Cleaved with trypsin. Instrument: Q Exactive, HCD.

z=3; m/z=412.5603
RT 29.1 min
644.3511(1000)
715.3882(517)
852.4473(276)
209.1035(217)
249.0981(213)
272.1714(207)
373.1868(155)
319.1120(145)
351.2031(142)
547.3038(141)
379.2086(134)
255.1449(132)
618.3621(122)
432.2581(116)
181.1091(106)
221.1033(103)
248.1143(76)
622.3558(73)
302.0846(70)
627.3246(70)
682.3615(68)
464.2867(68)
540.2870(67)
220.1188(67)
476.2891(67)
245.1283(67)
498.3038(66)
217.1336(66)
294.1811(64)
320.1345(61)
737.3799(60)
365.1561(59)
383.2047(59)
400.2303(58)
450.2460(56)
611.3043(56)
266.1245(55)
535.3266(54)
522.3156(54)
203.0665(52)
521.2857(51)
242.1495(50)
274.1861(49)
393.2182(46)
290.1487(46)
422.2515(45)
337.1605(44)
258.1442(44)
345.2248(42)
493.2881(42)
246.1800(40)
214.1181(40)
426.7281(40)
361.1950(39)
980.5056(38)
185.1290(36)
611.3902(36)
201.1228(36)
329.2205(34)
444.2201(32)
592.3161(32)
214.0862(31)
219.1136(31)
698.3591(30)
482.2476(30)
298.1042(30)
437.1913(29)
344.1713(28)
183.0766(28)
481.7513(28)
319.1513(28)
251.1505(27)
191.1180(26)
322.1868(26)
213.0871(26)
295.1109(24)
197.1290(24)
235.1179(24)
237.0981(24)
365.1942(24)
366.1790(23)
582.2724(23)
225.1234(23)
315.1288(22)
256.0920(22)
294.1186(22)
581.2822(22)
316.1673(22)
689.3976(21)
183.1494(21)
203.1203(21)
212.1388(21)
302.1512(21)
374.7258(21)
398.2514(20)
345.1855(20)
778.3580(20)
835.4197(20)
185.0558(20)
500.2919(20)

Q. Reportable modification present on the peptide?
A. No, none to report.

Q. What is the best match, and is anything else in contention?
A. AALQHAPFQPR (almost certain)

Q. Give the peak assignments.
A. 272.1714 y2; 400.2303 y3; 547.3038 y4; 644.3511 y5; 715.3882 y6; 852.4473 y7; 426.7281 y7²⁺; 980.5056 y8; 521.2857 b5; 592.3161 b6; 255.1449 y2-NH3; 383.2047 y3-NH3; 627.3246 y5-NH3; 698.3591 y6-NH3; 835.4197 y7-NH3; 482.2476 y8-NH3²⁺; 493.2881 a5; 316.1673 int. APF; 337.1605 int. QHA; 373.1868 int. PFQ; 379.2086 int. LQH; 450.2460 int. ALQH

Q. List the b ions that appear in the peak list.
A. b5 and b6.

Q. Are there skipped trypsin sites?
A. There are none.